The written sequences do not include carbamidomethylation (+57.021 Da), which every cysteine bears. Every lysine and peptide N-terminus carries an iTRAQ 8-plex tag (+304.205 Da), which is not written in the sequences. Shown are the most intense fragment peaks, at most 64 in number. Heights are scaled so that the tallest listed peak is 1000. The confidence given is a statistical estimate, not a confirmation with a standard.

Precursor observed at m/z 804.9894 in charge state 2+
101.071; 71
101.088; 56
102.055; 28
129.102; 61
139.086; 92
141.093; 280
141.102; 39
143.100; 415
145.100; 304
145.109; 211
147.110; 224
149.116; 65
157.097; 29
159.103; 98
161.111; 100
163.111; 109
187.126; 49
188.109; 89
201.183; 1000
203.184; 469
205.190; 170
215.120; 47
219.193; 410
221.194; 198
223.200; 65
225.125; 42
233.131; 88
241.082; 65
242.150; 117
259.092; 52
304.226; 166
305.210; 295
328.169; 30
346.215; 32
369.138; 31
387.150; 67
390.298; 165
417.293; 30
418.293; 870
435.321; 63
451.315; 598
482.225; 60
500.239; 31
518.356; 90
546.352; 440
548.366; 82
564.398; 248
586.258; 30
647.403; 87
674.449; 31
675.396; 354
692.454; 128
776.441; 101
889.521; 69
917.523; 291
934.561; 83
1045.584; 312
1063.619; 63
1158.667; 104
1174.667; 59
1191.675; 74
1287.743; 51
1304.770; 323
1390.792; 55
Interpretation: LQEEIQLK (prob. 95%)
Modifications: only the fixed ones
Formula: C58[13C]14H125N17[15N]2O21
Theoretical neutral mass: 1607.9708 Da
Backbone bonds with an ion: 6 of 7
Protein: Desmin (DES, P17661)
Protein positions: 194-201
Organism: Homo sapiens
Residues whose order the peaks leave open: E4-I5
Peak assignments: [(418.293, "b1"), (451.315, "y1"), (546.352, "b2"), (675.396, "b3"), (1045.584, "b6"), (305.210, "intact tag"), (917.523, "b5"), (564.398, "y2"), (390.298, "a1"), (692.454, "y3"), (1158.667, "b7"), (518.356, "a2"), (647.403, "a3"), (1191.675, "y7"), (101.071, "immonium Q"), (889.521, "a5"), (387.150, "internal QEE"), (1063.619, "y6"), (1174.667, "y7-NH3"), (369.138, "internal QEE-H2O"), (674.449, "y3-H2O"), (102.055, "immonium E")]

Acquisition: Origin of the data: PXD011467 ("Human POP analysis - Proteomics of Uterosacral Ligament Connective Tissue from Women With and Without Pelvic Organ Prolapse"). The material is from Homo sapiens. Sample details: material: uterosacral ligament connective tissue. Digestion of the proteins employed trypsin. Instrument used: Q Exactive.